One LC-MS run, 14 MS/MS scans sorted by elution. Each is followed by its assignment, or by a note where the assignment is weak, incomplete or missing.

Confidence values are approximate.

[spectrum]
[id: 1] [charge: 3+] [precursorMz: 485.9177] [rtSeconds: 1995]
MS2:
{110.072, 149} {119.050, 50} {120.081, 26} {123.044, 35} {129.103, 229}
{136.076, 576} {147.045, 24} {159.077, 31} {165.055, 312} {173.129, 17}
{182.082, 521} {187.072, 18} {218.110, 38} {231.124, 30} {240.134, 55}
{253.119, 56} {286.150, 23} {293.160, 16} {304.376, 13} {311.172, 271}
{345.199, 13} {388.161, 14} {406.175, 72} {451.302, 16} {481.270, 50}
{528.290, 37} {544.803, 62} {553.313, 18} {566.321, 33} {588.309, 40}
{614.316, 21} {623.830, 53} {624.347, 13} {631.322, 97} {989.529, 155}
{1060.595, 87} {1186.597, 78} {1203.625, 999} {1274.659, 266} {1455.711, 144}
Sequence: RERKANYAVDAY
Assignment confidence: strong
Molecular formula: C63H98N20O20
Share of listed intensity explained: 59%
Peak identities:
136.076,Imm-Y
159.077,int(DA-CO)
182.082,y1
187.072,int(DA)
253.119,y2
286.150,b2
544.803,b9++
989.529,b8
1186.597,b10-NH3
1203.625,b10
1274.659,b11

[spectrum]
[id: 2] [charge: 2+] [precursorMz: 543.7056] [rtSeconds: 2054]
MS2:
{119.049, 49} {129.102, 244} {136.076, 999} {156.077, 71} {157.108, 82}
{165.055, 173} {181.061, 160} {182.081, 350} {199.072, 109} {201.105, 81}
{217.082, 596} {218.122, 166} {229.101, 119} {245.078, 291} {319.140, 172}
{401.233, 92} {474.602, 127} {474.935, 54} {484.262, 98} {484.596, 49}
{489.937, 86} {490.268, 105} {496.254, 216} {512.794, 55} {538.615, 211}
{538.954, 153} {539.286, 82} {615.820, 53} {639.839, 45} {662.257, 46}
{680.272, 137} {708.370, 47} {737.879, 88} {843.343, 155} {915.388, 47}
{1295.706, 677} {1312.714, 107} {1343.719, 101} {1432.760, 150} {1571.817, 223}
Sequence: DEYDGHSTY
Assignment confidence: very weak
Peak identities:
136.076,Imm-Y
182.081,y1
217.082,a2
245.078,b2

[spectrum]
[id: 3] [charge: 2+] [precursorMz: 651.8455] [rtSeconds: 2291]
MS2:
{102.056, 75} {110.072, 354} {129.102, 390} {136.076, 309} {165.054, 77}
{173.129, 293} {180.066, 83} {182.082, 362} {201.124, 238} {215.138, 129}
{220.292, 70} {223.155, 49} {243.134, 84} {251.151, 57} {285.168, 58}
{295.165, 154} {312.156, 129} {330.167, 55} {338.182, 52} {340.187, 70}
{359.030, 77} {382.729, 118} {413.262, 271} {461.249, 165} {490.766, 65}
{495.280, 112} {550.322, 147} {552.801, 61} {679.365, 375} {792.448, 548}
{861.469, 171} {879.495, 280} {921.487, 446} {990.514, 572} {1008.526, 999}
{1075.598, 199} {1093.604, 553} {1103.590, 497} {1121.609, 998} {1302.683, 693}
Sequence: RQKHEIESLY
Assignment confidence: very strong
Molecular formula: C57H91N17O18
Share of listed intensity explained: 77%
Taxon: Homo sapiens
Peak identities:
102.056,Imm-E
110.072,Imm-H
136.076,Imm-Y
173.129,int(SL-CO)
182.082,y1
201.124,int(SL)
215.138,int(EI-CO)
243.134,int(EI)
285.168,b2
295.165,y2
312.156,int(IES-H2O)
330.167,int(IES)
340.187,b5++
413.262,b3
461.249,b7++
550.322,b4
552.801,b9-NH3++
679.365,b5
792.448,b6
921.487,b7
990.514,b8-H2O
1008.526,b8
1103.590,b9-H2O
1121.609,b9
1302.683,precursor

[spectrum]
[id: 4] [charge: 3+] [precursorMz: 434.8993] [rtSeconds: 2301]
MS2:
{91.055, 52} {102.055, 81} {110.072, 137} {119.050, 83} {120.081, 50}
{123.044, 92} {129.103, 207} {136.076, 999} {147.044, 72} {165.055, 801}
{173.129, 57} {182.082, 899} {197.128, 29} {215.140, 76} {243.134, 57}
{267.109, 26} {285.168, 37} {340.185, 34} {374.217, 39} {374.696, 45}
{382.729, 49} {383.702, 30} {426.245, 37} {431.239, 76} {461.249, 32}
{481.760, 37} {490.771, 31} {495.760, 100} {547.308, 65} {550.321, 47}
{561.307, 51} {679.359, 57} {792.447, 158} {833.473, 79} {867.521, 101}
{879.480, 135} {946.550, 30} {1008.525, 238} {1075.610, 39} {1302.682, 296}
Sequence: RQKHEIESLY
Assignment confidence: very strong
Molecular formula: C57H91N17O18
Share of listed intensity explained: 60%
Taxon: Homo sapiens
Peak identities:
102.055,Imm-E
110.072,Imm-H
136.076,Imm-Y
182.082,y1
215.140,int(EI-CO)
243.134,int(EI)
267.109,int(HE)
285.168,b2
340.185,b5++
461.249,b7++
495.760,b8-H2O++
550.321,b4
561.307,b9++
679.359,b5
792.447,b6
1008.525,b8
1302.682,precursor

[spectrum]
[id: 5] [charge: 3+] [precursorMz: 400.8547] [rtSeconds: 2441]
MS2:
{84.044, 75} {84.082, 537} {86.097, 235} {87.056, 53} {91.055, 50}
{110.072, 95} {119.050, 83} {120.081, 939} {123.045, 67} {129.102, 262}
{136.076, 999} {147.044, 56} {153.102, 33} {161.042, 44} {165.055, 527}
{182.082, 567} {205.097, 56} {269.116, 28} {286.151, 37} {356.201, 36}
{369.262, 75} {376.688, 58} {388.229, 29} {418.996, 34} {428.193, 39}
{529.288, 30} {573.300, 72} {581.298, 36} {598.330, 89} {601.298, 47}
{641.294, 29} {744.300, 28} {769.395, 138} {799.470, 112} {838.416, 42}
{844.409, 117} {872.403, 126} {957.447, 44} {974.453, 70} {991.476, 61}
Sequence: KTRPDGNCFY
Assignment confidence: strong
Molecular formula: C52H77N15O16S
Share of listed intensity explained: 61%
Taxon: Homo sapiens
Peak identities:
84.082,Imm-K-NH3
87.056,Imm-N
120.081,Imm-F
136.076,Imm-Y
182.082,y1
376.688,b7-NH3++
428.193,b8-NH3++
581.298,b5-NH3
598.330,b5
769.395,b7
844.409,a8
872.403,b8

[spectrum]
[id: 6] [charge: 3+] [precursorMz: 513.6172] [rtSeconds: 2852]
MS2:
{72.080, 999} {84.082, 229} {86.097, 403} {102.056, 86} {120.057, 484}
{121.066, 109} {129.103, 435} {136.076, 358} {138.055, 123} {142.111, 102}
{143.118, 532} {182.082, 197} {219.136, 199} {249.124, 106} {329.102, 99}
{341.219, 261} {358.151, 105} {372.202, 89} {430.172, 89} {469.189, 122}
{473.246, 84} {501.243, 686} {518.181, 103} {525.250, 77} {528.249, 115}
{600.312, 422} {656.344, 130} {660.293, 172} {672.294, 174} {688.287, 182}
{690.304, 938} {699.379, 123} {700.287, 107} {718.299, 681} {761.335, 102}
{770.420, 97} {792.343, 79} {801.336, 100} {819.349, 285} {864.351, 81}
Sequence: RTNEVVAIKKMSY
Assignment confidence: very strong
Molecular formula: C67H115N19O20S
Share of listed intensity explained: 41%
Taxon: Homo sapiens
Peak identities:
72.080,Imm-V
84.082,Imm-K-NH3
86.097,Imm-L/I
102.056,Imm-E
136.076,Imm-Y
182.082,y1
372.202,b3
473.246,a4
501.243,b4
528.249,y4
600.312,b5
656.344,y5
699.379,b6
770.420,b7

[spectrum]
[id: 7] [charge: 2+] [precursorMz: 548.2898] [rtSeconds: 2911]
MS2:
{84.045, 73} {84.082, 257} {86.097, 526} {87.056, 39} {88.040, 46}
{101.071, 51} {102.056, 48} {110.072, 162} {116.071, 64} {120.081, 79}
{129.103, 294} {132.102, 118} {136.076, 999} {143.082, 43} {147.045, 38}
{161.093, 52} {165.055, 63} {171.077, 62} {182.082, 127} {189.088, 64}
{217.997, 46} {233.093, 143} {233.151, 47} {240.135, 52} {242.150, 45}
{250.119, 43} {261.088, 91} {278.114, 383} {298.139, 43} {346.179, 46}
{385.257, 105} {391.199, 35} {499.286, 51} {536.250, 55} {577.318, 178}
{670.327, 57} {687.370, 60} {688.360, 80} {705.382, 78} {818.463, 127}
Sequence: YNIQKESTL
Assignment confidence: strong
Molecular formula: C48H78N12O17
Share of listed intensity explained: 71%
Peak identities:
84.045,Imm-E-H2O
84.082,Imm-K-NH3
86.097,Imm-L/I
87.056,Imm-N
101.071,Imm-Q
102.056,Imm-E
132.102,y1
136.076,Imm-Y
161.093,int(ST-CO)
171.077,int(ST-H2O)
189.088,int(ST)
233.151,y2
242.150,int(IQ)
250.119,a2
261.088,b2-NH3
278.114,b2
391.199,b3
499.286,int(IQKE)
577.318,y5
687.370,y6-H2O
688.360,y6-NH3
705.382,y6
818.463,y7

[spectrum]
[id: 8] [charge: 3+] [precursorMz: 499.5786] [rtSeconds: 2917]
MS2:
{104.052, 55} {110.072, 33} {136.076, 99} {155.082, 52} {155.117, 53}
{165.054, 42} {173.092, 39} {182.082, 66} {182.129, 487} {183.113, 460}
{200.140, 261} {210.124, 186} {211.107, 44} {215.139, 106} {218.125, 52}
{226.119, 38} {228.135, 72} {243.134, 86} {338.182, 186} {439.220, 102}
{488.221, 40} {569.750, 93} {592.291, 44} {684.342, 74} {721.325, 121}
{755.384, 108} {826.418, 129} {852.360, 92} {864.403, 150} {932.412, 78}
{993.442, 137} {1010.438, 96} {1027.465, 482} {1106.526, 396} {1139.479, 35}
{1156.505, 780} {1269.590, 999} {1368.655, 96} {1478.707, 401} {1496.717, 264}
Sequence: QVIESAMERDRY
Assignment confidence: very strong
Molecular formula: C62H101N19O22S
Share of listed intensity explained: 60%
Taxon: Homo sapiens
Peak identities:
104.052,Imm-M
136.076,Imm-Y
182.082,y1
200.140,a2
210.124,b2-H2O
211.107,b2-NH3
215.139,int(IE-CO)
228.135,b2
243.134,int(IE)
338.182,y2
569.750,y9-H2O++
592.291,y4-NH3
721.325,y5-NH3
852.360,y6-NH3
1010.438,y8-NH3
1027.465,y8
1139.479,y9-NH3
1156.505,y9
1269.590,y10
1368.655,y11
1496.717,precursor

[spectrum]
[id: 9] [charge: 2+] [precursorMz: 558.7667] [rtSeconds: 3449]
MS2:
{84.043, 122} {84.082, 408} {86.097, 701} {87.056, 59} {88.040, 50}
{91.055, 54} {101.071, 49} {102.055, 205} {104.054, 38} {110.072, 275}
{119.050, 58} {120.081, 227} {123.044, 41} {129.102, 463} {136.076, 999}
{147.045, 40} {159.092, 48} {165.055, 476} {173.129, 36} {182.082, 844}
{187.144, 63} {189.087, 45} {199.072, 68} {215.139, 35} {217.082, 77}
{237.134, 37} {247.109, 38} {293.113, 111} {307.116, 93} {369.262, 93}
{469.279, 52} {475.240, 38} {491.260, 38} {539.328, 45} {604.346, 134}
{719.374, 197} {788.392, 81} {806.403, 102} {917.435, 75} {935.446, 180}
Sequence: KGFTGIDSEY
Assignment confidence: very strong
Molecular formula: C50H73N11O18
Share of listed intensity explained: 69%
Taxon: Homo sapiens
Peak identities:
84.043,Imm-E-H2O
84.082,Imm-K-NH3
86.097,Imm-L/I
88.040,Imm-D
102.055,Imm-E
120.081,Imm-F
136.076,Imm-Y
182.082,y1
189.087,int(SE-CO)
199.072,int(SE-H2O)
217.082,int(SE)
293.113,y2-H2O
491.260,b5
604.346,b6
719.374,b7
788.392,b8-H2O
806.403,b8
917.435,b9-H2O
935.446,b9

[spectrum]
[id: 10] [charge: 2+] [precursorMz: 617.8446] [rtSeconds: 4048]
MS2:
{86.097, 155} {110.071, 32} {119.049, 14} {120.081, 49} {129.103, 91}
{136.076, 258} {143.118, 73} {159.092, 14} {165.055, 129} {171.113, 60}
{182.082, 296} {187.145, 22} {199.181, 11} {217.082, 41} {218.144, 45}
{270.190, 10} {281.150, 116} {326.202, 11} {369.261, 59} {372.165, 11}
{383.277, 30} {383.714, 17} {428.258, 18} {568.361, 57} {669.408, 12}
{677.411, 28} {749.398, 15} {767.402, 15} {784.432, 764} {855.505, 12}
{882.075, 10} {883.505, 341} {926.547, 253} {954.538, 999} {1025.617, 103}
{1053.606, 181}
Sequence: RLLGQTDVAVY
Assignment confidence: very strong
Molecular formula: C55H91N15O17
Share of listed intensity explained: 87%
Taxon: Homo sapiens
Peak identities:
86.097,Imm-L/I
136.076,Imm-Y
143.118,int(LG-CO)
171.113,int(LG)
182.082,y1
217.082,int(TD)
270.190,b2
281.150,y2
326.202,b6-H2O++
383.277,b3
383.714,b7-H2O++
568.361,b5
669.408,b6
767.402,b7-NH3
784.432,b7
855.505,a8
883.505,b8
926.547,a9
954.538,b9
1025.617,a10
1053.606,b10

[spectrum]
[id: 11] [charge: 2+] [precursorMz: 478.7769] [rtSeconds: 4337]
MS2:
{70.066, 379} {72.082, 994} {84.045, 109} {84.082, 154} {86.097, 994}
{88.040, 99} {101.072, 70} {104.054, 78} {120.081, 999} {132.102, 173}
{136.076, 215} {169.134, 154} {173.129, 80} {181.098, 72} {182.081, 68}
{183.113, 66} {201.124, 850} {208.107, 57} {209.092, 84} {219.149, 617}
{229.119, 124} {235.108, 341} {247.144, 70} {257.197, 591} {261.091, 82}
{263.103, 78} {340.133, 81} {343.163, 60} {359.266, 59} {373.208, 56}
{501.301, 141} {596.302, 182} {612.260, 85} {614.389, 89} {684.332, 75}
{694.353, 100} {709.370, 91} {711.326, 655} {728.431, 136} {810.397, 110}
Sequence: DLNLKGPSL
Assignment confidence: strong
Molecular formula: C42H73N11O14
Share of listed intensity explained: 34%
Taxon: Homo sapiens
Peak identities:
70.066,Imm-P
84.082,Imm-K-NH3
86.097,Imm-L/I
88.040,a1
132.102,y1
201.124,a2
229.119,b2
343.163,b3
373.208,y4
501.301,y5
614.389,y6
728.431,y7

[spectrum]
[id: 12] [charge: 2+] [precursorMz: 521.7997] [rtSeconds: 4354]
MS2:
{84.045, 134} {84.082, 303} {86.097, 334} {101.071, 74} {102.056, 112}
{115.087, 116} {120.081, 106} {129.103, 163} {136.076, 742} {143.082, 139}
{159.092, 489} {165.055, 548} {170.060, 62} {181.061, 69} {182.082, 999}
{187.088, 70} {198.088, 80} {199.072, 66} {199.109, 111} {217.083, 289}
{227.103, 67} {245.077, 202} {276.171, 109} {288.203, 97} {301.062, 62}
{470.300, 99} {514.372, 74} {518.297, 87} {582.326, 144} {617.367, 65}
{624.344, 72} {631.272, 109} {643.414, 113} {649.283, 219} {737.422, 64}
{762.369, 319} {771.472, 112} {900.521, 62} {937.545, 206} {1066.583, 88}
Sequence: AAEQELIRL
Assignment confidence: strong
Molecular formula: C45H79N13O15
Share of listed intensity explained: 19%
Taxon: Homo sapiens
Peak identities:
84.045,Imm-E-H2O
86.097,Imm-L/I
101.071,Imm-Q
102.056,Imm-E
115.087,a2
143.082,b2
288.203,y2
514.372,y4
643.414,y5
771.472,y6
900.521,y7

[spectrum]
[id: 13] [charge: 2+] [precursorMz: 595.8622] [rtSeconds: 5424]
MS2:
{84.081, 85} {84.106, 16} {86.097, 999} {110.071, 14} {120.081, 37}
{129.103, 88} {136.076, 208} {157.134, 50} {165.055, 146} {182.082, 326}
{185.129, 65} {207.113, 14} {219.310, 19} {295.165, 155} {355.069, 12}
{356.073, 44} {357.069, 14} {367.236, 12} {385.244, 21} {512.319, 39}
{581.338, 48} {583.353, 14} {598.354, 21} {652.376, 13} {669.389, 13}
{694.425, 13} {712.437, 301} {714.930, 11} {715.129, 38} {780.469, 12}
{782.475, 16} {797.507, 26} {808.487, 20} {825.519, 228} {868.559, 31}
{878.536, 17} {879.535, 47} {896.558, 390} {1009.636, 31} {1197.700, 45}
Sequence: KVANVSLLALY
Assignment confidence: strong
Molecular formula: C56H95N13O15
Share of listed intensity explained: 83%
Taxon: Homo sapiens
Peak identities:
84.081,Imm-K-NH3
86.097,Imm-L/I
136.076,Imm-Y
157.134,int(LA-CO)
182.082,y1
185.129,int(LA)
295.165,y2
385.244,int(SLLA)
512.319,b5
581.338,b6-H2O
694.425,b7-H2O
712.437,b7
808.487,b8-NH3
825.519,b8
868.559,a9
878.536,b9-H2O
879.535,b9-NH3
896.558,b9
1009.636,b10

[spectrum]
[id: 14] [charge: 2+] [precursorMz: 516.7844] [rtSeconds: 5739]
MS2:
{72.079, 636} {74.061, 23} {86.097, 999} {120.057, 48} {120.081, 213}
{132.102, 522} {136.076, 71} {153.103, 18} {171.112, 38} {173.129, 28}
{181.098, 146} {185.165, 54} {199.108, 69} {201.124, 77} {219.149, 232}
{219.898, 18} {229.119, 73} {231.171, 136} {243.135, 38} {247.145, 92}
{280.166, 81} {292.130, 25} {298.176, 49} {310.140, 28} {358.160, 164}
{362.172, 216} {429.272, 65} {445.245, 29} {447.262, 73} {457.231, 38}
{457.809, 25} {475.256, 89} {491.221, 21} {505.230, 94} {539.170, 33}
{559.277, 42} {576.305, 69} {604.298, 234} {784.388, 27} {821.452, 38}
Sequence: FVDLEPTVI
Assignment confidence: strong
Molecular formula: C49H77N9O15
Share of listed intensity explained: 89%
Peak identities:
72.079,Imm-V
74.061,Imm-T
86.097,Imm-L/I
120.081,Imm-F
132.102,y1
171.112,int(PT-CO)
173.129,int(TV-CO)
181.098,int(PT-H2O)
199.108,int(PT)
201.124,int(TV)
219.149,a2
229.119,int(DL)
231.171,y2
243.135,int(LE)
247.145,b2
280.166,int(PTV-H2O)
298.176,int(PTV)
358.160,int(DLE)
362.172,b3
429.272,y4
447.262,a4
457.231,int(VDLE)
475.256,b4
576.305,a5
604.298,b5
784.388,b7-H2O

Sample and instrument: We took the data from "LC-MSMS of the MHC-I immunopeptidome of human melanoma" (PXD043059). The sample is from Homo sapiens. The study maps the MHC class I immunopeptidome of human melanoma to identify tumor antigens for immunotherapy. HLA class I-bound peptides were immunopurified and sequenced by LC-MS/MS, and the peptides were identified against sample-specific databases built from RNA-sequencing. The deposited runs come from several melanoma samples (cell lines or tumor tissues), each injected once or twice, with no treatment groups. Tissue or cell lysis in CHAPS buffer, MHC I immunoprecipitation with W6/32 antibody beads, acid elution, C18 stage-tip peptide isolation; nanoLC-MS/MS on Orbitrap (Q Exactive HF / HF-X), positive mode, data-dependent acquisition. Conditions of this sample: extract: MHC class I immunoprecipitated peptides. Enzyme: none (no digestion step).